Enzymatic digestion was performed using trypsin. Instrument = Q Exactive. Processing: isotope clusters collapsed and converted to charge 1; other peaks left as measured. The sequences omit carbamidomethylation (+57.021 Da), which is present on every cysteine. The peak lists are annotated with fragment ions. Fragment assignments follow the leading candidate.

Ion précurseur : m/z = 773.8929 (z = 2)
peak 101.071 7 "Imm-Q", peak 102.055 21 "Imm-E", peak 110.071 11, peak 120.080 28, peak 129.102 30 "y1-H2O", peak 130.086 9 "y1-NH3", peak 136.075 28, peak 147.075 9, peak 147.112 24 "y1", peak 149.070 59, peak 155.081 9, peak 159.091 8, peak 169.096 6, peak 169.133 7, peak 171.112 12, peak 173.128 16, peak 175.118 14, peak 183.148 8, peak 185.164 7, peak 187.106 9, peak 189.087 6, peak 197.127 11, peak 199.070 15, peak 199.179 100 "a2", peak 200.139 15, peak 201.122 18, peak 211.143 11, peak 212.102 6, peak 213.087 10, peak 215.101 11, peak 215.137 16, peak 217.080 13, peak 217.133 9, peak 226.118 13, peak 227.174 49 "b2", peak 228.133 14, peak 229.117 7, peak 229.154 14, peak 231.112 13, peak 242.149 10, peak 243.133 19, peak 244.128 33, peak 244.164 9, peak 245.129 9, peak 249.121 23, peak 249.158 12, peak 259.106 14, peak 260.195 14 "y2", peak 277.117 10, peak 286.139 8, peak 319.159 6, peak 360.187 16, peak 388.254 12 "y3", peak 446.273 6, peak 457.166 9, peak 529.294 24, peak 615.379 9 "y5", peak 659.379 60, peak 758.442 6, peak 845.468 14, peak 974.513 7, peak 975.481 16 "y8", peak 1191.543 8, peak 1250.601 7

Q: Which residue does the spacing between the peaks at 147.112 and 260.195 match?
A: The spacing comes out at 113.083. That corresponds to leucine or isoleucine (L/I), residue mass 113.084.

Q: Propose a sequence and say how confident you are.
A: LIESEDNMNIQLK
P(correct): 99%

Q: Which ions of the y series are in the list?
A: y1, y2, y3, y5 and y8.

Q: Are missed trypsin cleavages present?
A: No, none.

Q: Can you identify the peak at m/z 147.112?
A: For m/z 147.112, the assignment is y1: the last residue (K), charge 1+.

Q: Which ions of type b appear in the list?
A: b2.